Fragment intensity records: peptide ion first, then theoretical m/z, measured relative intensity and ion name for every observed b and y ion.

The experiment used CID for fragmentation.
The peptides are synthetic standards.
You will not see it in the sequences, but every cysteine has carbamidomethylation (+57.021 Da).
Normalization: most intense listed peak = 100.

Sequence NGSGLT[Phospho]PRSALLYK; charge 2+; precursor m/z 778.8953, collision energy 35
310.176 13 y2
423.260 4 y3
429.209 1 b5
432.192 5 b8^2
474.287 9 y8^2
475.708 2 b9^2
511.227 1 b10^2
536.344 6 y4
564.794 3 y9^2
567.769 5 b11^2
607.381 7 y5
610.223 5 b6
624.311 4 b12^2
649.847 19 y11^2
693.363 24 y12^2
694.413 16 y6
705.842 2 b13^2
721.874 35 y13^2
850.515 1 y7
863.377 3 b8
947.567 100 y8
950.409 2 b9
1021.446 3 b10
1128.581 7 y9
1134.530 4 b11
1247.614 14 b12
1298.687 3 y11
1410.678 3 b13

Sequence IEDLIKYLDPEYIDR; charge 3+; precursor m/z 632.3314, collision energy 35
243.134 2 b2
290.146 3 y2
356.716 1 b6^2
396.698 100 y6^2
403.230 7 y3
438.247 8 b7^2
454.211 25 y7^2
471.245 2 b4
494.789 14 b8^2
510.753 10 y8^2
552.303 21 b9^2
566.293 19 y4
584.329 3 b5
592.285 19 y9^2
600.829 5 b10^2
656.333 1 y10^2
665.350 4 b11^2
695.336 8 y5
712.424 44 b6
746.882 4 b12^2
769.417 1 y12^2
792.389 70 y6
803.424 6 b13^2
826.930 2 y13^2
860.938 3 b14^2
875.487 31 b7
891.451 2 y14^2
907.416 32 y7
988.571 9 b8
1020.500 6 y8
1103.598 24 b9
1183.563 2 y9

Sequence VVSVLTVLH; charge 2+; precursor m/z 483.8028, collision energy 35
156.077 1 y1
199.144 30 b2
269.161 3 y2
286.176 5 b3
368.229 11 y3
384.734 3 y7^2
385.245 7 b4
434.269 2 y8^2
469.277 26 y4
498.329 8 b5
582.361 28 y5
599.376 4 b6
681.429 7 y6
768.461 100 y7
867.530 1 y8

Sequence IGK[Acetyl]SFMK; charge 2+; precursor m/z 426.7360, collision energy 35
147.113 9 y1
171.113 11 b2
278.153 7 y2
341.218 37 b3
341.683 6 y5^2
370.194 4 y6^2
512.254 34 y4
575.319 4 b5
682.359 43 y5
706.359 9 b6
739.381 100 y6

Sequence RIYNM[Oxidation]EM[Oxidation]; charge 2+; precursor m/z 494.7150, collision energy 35
166.053 33 y1
270.192 26 b2
295.096 23 y2
347.671 5 b5^2
412.192 18 b6^2
433.256 76 b3
442.131 33 y3
547.299 39 b4
556.174 59 y4
694.334 64 b5
719.237 26 y5
823.377 100 b6

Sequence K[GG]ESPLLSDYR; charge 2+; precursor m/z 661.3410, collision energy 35
327.166 1 y5^2
338.182 78 y2
372.188 35 b2
383.708 2 y6^2
391.724 2 b6^2
432.235 1 y7^2
453.209 12 y3
459.220 45 b3
492.753 1 b8^2
540.241 52 y4
556.273 1 b4
574.285 4 b9^2
653.325 39 y5
669.357 5 b5
766.409 2 y6
782.441 32 b6
863.462 83 y7
869.473 11 b7
950.494 100 y8
984.500 49 b8
1079.537 4 y9
1147.563 3 b9

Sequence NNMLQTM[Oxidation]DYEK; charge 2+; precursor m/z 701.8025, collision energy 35
229.093 26 b2
276.155 8 y2
360.134 64 b3
401.668 1 y6^2
439.219 17 y3
465.697 2 y7^2
473.218 32 b4
522.239 3 y8^2
554.246 25 y4
587.760 12 y9^2
601.276 21 b5
644.781 15 y10^2
802.329 89 y6
849.359 7 b7
930.387 100 y7
964.386 8 b8
1043.471 99 y8
1127.450 6 b9
1174.512 47 y9
1256.492 11 b10

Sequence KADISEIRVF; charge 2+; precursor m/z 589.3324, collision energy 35
200.139 7 b2
265.155 3 y2
315.166 20 b3
322.666 7 b6^2
379.208 1 b7^2
421.256 16 y3
428.250 16 b4
457.259 36 b8^2
489.766 1 y8^2
506.793 53 b9^2
515.282 10 b5
525.285 3 y9^2
534.340 67 y4
644.325 22 b6
663.382 19 y5
750.414 100 y6
757.409 8 b7
863.499 53 y7
913.510 3 b8
978.525 52 y8
1012.579 4 b9
1049.563 71 y9

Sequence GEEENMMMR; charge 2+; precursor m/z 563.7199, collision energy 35
175.119 29 y1
187.071 21 b2
306.159 71 y2
316.114 7 b3
437.200 100 y3
445.157 29 b4
470.688 64 y7^2
535.209 100 y8^2
568.240 21 y4
682.283 50 y5
690.240 36 b6
811.326 43 y6
821.280 29 b7
940.369 57 y7
952.321 43 b8

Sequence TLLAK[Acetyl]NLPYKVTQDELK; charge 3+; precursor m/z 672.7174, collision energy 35
215.139 9 b2
260.197 1 y2
328.223 6 b3
389.239 1 y3
399.260 3 b4
480.772 1 y8^2
569.366 3 b5
610.830 15 y10^2
632.325 1 y5
642.390 3 b11^2
724.393 21 y12^2
733.373 3 y6
796.493 4 b7
809.446 13 y13^2
832.441 3 y7
844.965 43 y14^2
878.978 1 b15^2
901.507 100 y15^2

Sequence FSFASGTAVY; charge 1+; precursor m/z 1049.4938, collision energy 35
453.213 1 b4
540.245 1 b5
597.267 6 b6
668.325 3 y7
698.314 6 b7
769.352 29 b8
815.393 6 y8
868.420 100 b9

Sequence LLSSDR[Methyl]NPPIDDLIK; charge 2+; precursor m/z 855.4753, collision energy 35
260.197 4 y2
314.207 2 b3
373.281 13 y3
400.717 3 b7^2
401.239 2 b4
407.239 1 y7^2
488.308 54 y4
497.769 4 b9^2
512.787 3 y9^2
516.266 9 b5
554.311 10 b10^2
597.846 41 y10^2
603.335 13 y5
611.825 7 b11^2
655.359 12 y11^2
669.338 58 b12^2
686.383 11 b6
698.875 12 y12^2
725.880 68 b13^2
742.391 18 y13^2
782.422 37 b14^2
798.933 10 y14^2
800.426 74 b7
813.472 16 y7
897.479 9 b8
910.524 50 y8
994.532 7 b9
1024.567 15 y9
1107.616 25 b10
1194.684 11 y10
1222.643 100 b11
1309.711 1 y11
1337.670 65 b12
1450.754 42 b13
1483.775 4 y13
1563.838 39 b14